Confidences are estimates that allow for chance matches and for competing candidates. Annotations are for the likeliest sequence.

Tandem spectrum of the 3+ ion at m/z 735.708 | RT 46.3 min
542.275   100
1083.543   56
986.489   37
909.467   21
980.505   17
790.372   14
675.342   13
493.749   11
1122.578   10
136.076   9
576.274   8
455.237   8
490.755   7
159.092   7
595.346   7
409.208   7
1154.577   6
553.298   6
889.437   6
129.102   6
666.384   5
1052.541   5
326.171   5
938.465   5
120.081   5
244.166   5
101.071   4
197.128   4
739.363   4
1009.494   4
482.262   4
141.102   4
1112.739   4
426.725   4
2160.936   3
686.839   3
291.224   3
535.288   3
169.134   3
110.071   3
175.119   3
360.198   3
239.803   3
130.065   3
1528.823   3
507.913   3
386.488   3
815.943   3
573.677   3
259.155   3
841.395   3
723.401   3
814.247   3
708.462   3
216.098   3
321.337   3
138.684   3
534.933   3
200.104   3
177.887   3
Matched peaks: 175.12 -> y1, 360.20 -> y3, 576.27 -> y5, 675.34 -> y6, 790.37 -> y7, 889.44 -> y8, 986.49 -> y9, 493.75 -> y9^2+, 1083.54 -> y10, 542.28 -> y10^2+, 1154.58 -> y11, 595.35 -> b6, 666.38 -> b7, 723.40 -> b8, 909.47 -> b10, 980.51 -> b11, 1122.58 -> b13, 169.13 -> int(PV-CO), 197.13 -> int(PV), 200.10 -> int(GAA), 326.17 -> int(PEV), 409.21 -> int(PPVD), 482.26 -> int(PEVGV), 553.30 -> int(PEVGVA)
Assignment: LPEVGVAGEGAAAPPVDVSEANR, 98%
Modifications: none
Chemical formula: C94H153N27O34
Theoretical neutral mass: 2204.1073 Da
Matched intensity: 71%
Bonds covered: 14 of 22
Taxon: Mycobacterium tuberculosis
Neutral mass: 2204.102 Da
Stretches of unproven order: L1-V6, E9-G10, S19-E20, A21-N22

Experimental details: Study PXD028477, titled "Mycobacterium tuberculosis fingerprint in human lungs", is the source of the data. Species in the dataset: Homo sapiens and Mycobacterium tuberculosis H37Rv. The sample: material: exhaled breath condensate; extract: total protein, trypsin digest. Enzyme: trypsin. The instrument in this experiment was Q Exactive HF-X.